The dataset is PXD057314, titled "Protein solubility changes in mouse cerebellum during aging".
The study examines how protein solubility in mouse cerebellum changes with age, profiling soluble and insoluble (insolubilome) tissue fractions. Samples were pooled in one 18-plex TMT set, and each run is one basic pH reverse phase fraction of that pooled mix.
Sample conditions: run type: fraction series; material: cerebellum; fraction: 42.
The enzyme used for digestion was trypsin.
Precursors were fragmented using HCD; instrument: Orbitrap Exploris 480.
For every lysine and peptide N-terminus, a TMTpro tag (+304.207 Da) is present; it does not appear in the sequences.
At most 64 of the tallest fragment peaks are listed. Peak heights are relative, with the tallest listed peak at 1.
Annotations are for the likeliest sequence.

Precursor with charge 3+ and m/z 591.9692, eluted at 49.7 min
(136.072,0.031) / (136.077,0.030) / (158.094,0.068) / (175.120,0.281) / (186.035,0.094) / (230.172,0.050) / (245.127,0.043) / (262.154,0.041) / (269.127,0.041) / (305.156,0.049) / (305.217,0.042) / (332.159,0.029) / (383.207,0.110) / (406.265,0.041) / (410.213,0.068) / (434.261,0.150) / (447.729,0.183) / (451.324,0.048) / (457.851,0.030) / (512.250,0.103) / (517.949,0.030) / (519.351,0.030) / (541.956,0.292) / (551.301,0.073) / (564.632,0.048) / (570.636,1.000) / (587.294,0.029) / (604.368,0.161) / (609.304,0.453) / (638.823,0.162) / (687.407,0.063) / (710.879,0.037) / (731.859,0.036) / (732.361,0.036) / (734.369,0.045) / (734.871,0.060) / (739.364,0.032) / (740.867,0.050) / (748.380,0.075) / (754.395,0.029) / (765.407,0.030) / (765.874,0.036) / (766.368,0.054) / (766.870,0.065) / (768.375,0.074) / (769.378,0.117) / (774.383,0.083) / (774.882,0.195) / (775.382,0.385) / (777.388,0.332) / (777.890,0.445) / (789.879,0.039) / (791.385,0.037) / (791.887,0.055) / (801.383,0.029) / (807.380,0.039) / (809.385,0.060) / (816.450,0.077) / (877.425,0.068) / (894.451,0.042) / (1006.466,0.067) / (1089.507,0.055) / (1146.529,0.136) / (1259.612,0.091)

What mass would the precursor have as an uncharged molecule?
The m/z less the proton mass (1.00728), all multiplied by 3, is 1772.886 Da.

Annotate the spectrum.
y1 = 175.120, y2 = 262.154, y4 = 512.250, y5 = 609.304, y5^2+ = 305.156, y6 = 765.407, y6^2+ = 383.207, y7 = 894.451, y7^2+ = 447.729, b1 = 434.261, b3 = 604.368, y1-NH3 = 158.094, y2-NH3 = 245.127, y3-NH3 = 332.159, y6-NH3 = 748.380, y7-NH3 = 877.425, y8-NH3 = 1006.466, b4-CH4SO = 687.407, b5-CH4SO = 816.450, b11-H2O^2+ = 791.385, a1 = 406.265, a2 = 519.351, p-CH4SO^3+ = 570.636, imm. Y = 136.077, intact tag = 305.217, b11-H2O^2+ isotope = 791.887

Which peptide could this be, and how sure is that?
ELGM[Oxidation]EERPYSSR (near certain)

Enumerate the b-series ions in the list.
b1 and b3.

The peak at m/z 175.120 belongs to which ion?
It is y1 at m/z 175.120: the last residue (R), charge 1+.

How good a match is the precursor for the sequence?
Since the calculated m/z is 591.9635, the error works out to +9.6 ppm.

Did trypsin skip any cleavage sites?
Zero missed sites.